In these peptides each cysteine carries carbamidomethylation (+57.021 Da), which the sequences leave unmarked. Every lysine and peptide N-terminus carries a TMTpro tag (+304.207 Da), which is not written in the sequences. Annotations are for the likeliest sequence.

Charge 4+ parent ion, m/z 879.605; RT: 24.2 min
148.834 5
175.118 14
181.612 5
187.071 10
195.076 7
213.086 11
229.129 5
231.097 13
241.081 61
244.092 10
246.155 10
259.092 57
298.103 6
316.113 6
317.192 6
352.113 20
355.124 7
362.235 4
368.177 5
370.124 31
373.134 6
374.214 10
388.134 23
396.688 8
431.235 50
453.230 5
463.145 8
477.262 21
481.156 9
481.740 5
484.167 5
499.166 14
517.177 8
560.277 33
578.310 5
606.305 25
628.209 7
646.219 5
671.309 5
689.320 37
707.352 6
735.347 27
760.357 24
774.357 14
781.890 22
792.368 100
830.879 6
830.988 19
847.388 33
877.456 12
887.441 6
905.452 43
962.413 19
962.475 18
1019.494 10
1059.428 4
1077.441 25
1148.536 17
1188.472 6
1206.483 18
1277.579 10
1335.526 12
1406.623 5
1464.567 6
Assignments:
y1 +R	175.118
y2 +A	246.155
y3 +A	317.192
y4 +G	374.214
y5 +G	431.235
y6 +E	560.277
y7 +E	689.320
y8 +A	760.357
y9 +S	847.388
y10 +D	962.413
y11 +D	1077.441
y12 +E	1206.483
y13 +E	1335.526
y14 +E	1464.567
b1 +G	362.235
b2 +D	477.262
b3 +E	606.305
b4 +E	735.347
b5 +G	792.368
b6 +L	905.452
b7 +G	962.475
b8 +G	1019.494
b9 +E	1148.536
b10 +E	1277.579
b11 +E	1406.623
y2-NH3	229.129
y7-H2O	671.309
y11-H2O	1059.428
y12-H2O	1188.472
b5-H2O	774.357
b6-H2O	887.441
a3	578.310
a4	707.352
a6	877.456
internal EG	187.071
internal EE-CO	231.097
internal EE-H2O	241.081
internal GGE	244.092
internal EE	259.092
internal EEG-H2O	298.103
internal EEG	316.113
internal EEE-H2O	370.124
internal GGEE	373.134
internal EEE	388.134
internal EEEE	517.177
Top hit: GDEEGLGGEEEEEEEEEEEDDSAEEGGAAR
Confidence: high
Calculated mass: 3514.3948 Da | Share of listed intensity explained: 83% | Bond coverage: 25 of 29 | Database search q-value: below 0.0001 | Order taken from the database: none

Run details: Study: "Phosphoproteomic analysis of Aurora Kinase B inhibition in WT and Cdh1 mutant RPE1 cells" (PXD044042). This sample is of Homo sapiens origin. Conditions of this sample: strain: RPE1; material: cells; tmt mix: wild type and Cdh1 mutant, barasertib and untreated. Digestion was done with trypsin. Spectra were acquired by HCD fragmentation; the instrument was Orbitrap Eclipse.